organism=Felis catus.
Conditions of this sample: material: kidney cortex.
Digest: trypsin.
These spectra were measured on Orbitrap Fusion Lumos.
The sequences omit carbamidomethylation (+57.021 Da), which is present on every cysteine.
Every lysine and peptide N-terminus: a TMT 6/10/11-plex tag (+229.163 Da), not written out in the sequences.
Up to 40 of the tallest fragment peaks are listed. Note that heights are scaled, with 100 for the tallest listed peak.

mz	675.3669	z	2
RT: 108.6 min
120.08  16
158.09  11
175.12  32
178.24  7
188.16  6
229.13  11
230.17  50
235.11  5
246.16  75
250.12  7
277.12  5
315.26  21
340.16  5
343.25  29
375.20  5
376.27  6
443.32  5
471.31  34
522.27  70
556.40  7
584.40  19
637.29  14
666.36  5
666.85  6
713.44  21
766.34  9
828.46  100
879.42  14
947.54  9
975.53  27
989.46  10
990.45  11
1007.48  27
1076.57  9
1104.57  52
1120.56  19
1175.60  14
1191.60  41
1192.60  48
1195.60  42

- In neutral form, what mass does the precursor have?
  It is 1348.719 Da, since (m/z − 1.00728) × 2 gives that value.

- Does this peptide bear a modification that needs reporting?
  No, none to report.

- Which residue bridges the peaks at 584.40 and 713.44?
  The gap equals 129.04 and corresponds to glutamate (E), which has a residue mass of 129.04.

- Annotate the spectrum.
  y1 = 175.12, y2 = 246.16, y3 = 375.20, y4 = 522.27, y5 = 637.29, y6 = 766.34, y7 = 879.42, y8 = 1007.48, b1 = 343.25, b2 = 471.31, b3 = 584.40, b4 = 713.44, b5 = 828.46, b6 = 975.53, b7 = 1104.57, y1-NH3 = 158.09, y2-NH3 = 229.13, y8-H2O = 989.46, y8-NH3 = 990.45, a1 = 315.26, a2 = 443.32, a3 = 556.40, a6 = 947.54, a7 = 1076.57, precursor-H2O 2+ = 666.36, precursor-NH3 2+ = 666.85, FE internal = 277.12, F immonium = 120.08, whole tag = 230.17

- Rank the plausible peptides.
  * LQIEDFEAR	firm

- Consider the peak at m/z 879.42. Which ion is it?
  The peak at m/z 879.42 is y7: the last 7 residues (IEDFEAR), charge 1+.

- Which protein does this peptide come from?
  NADH dehydrogenase [ubiquinone] 1 alpha subcomplex subunit 13 (NDUFA13, A0ABI8AER6), residues 60 to 68.

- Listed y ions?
  y1, y2, y3, y4, y5, y6, y7 and y8.

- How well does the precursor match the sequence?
  The calculated m/z comes out at 675.3668, for an error of +0.2 ppm.